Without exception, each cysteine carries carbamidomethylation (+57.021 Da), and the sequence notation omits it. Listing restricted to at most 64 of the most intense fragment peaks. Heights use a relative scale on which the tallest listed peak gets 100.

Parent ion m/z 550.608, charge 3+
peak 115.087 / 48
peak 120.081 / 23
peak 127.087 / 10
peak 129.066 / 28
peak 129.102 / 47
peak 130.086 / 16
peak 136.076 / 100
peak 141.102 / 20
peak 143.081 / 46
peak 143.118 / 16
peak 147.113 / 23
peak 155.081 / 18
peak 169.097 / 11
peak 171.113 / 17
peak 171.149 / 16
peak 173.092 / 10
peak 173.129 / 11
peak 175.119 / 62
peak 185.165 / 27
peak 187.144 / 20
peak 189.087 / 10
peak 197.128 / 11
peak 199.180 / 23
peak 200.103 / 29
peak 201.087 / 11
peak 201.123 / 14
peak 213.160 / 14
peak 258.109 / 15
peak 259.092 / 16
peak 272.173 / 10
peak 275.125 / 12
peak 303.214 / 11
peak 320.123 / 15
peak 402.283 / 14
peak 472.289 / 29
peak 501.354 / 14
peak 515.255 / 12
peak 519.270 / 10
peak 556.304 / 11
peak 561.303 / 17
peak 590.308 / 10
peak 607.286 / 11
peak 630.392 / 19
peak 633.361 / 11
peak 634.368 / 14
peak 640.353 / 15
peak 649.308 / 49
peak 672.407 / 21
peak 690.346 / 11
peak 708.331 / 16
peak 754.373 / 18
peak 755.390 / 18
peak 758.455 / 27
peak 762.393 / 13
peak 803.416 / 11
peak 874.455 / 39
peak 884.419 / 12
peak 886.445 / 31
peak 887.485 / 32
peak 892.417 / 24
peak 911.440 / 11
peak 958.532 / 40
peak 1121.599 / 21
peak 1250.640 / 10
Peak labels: y1 +R (175.119); y2 +K (303.214); y3 +V (402.283); y4 +V (501.354); y5 +E (630.392); y6 +Q (758.455); y8 +AQ(+0.98) (958.532); y9 +Y (1121.599); y9++ (561.303); y10 +E (1250.640); y11++ +E (690.346); y13++ +GA (754.373); b2 +AA (143.081); b3 +G (200.103); a2 (115.087); GAE internal (258.109); immonium Y (136.076)
Shortlist:
#1 AAGAEEYAQ(+0.98)QEVVKR | probable
Elemental formula: C70H112N20O26; Calculated mass: 1648.8057 Da; Backbone bonds with an ion: 12 of 14; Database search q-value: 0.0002; Source protein: 2',3'-cyclic-nucleotide 3'-phosphodiesterase (Cnp, P16330); Taxon: Mus musculus; Precursor neutral mass: 1648.802 Da

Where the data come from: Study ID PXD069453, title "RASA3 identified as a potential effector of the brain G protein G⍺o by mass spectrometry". Sample from Mus musculus. Conditions of this sample: material: whole brain lysate immunoprecipitate; treatment: anti-Gαo IP, GDP; dose: 100 µM nucleotide; extract: gel plug in-gel tryptic digest. Protease: trypsin. Setup: Q Exactive Plus, HCD.